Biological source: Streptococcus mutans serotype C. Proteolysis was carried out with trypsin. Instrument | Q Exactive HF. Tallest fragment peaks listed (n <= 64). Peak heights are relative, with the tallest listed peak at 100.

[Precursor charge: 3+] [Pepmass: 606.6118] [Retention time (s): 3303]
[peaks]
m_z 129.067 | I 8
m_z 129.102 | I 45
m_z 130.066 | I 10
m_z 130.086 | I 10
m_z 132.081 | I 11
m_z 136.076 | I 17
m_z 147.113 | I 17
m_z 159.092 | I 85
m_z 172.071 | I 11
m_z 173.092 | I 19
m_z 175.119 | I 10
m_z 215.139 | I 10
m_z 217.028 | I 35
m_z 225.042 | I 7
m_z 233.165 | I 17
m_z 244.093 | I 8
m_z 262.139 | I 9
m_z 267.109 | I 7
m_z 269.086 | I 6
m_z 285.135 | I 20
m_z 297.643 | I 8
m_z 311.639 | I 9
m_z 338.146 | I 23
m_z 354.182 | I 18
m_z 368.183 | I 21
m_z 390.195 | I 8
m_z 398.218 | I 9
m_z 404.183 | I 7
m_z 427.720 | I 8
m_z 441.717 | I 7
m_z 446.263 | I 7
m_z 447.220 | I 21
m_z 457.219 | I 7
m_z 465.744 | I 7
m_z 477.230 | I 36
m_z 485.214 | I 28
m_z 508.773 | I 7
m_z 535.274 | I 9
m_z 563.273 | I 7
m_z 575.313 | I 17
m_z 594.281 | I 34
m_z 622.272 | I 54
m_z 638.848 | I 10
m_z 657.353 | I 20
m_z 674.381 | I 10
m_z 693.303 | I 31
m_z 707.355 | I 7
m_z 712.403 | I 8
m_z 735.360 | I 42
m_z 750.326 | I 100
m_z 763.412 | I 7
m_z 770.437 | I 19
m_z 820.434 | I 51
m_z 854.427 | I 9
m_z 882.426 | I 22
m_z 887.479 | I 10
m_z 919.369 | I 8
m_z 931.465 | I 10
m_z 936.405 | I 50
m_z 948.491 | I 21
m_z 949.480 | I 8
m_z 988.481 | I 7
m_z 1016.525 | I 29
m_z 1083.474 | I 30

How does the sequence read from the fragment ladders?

From precursor m/z 606.6118 and charge 3+, the neutral mass comes to 1816.814 Da.

y series | from C-terminus | start H2O + H+ (19.018):
y1 147.113: +128.095 = K
y2 262.139: +115.026 = D
y3 390.195: +128.056 = Q
y4 477.230: +87.035 = S
y6 693.303: +216.073 = a gap (could be D + T, or E + S, in either order)
y7 750.326: +57.023 = G
y8 936.405: +186.079 = W
y9 1083.474: +147.069 = F
From: last y ion; to: whole peptide (MH+); difference: 734.35 = a stretch that the mass alone does not identify

b ladder, read from the N-terminal end, beginning with a proton (1.007):
b 338.146: +337.139 = a stretch that the mass alone does not identify
b 485.214: +147.068 = F
b 622.272: +137.058 = H
b 735.360: +113.088 = L/I
b 882.426: +147.066 = F

That gives (337.139 Da)FHLFWG(216.073 Da)SQDK; these steps do not settle the rest. L stands for leucine or isoleucine, which have the same mass.

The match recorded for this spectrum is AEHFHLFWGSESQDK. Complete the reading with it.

The gap of 337.139 is AEH, calculated 337.139.
The gap of 216.073 is SE, calculated 216.075.
Calculated mass 1816.817 Da; observed 1816.814 Da.

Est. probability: 99%
Identified fragments: 129.102 y1-H2O; 130.086 y1-NH3; 147.113 y1; 159.092 W immonium; 173.092 a2; 244.093 internal QD; 262.139 y2; 267.109 internal EH; 285.135 internal HF; 311.639 b5^2+; 338.146 b3; 368.183 b6^2+; 390.195 y3; 398.218 internal FHL; 441.717 b7^2+; 457.219 a4; 477.230 y4; 485.214 b4; 535.274 internal HFHL; 563.273 b9^2+; 594.281 a5; 622.272 b5; 693.303 y6; 735.360 b6; 750.326 y7; 854.427 a7; 882.426 b7; 936.405 y8; 1083.474 y9